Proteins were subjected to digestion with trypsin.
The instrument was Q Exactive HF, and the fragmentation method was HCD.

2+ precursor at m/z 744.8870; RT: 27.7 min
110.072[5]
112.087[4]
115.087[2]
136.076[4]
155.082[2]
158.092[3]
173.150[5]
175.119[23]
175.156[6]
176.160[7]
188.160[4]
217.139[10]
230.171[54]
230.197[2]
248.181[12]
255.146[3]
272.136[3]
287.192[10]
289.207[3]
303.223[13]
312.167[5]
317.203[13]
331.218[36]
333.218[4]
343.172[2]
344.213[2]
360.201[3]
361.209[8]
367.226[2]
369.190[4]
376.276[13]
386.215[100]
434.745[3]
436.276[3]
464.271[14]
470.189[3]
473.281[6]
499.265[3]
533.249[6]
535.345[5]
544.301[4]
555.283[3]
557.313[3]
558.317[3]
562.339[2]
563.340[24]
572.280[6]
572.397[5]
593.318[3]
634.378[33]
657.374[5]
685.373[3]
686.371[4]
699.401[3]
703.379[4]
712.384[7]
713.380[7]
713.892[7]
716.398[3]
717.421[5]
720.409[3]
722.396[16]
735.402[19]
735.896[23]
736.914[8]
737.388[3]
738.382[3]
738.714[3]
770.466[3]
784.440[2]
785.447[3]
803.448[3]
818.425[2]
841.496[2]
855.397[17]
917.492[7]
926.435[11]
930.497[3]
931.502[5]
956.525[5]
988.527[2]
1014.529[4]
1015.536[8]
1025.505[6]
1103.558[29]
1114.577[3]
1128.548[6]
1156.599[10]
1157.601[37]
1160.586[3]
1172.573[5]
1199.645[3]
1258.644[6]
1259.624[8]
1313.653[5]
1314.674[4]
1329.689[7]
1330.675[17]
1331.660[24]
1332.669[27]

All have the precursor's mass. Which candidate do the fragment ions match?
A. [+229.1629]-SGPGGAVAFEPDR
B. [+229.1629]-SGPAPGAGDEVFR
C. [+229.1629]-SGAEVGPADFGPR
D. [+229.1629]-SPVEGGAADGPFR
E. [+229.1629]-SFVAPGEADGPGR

Option E. Matches (b and y ions) = 5 for A, 4 for B, 5 for C, 5 for D and 15 for E.

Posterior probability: 0.99
Ion assignments: imm(R-NH3) = 112.087 | y1-NH3 = 158.092 | y1 = 175.119 | intact tag = 230.171 | a1 = 289.207 | y3-NH3 = 312.167 | b1 = 317.203 | y4-NH3 = 369.190 | y4 = 386.215 | a2 = 436.276 | b2 = 464.271 | internal PGEAD = 470.189 | a3 = 535.345 | b3 = 563.340 | y6 = 572.280 | b4 = 634.378 | y9 = 855.397 | b7 = 917.492 | y10 = 926.435 | b8 = 988.527 | y11 = 1025.505 | b9 = 1103.558 | b10 = 1160.586 | y12 = 1172.573
Probable co-eluting peptide: [+229.1629]-TPEQVTEIANR (2+, m/z 743.91): y3 = 360.201 | y4 = 473.281 | b3 = 557.313 | b4 = 685.373 | y6 = 703.379 | b5 = 784.440 | y8 = 930.497 | b7 = 1014.529 | y10 = 1156.599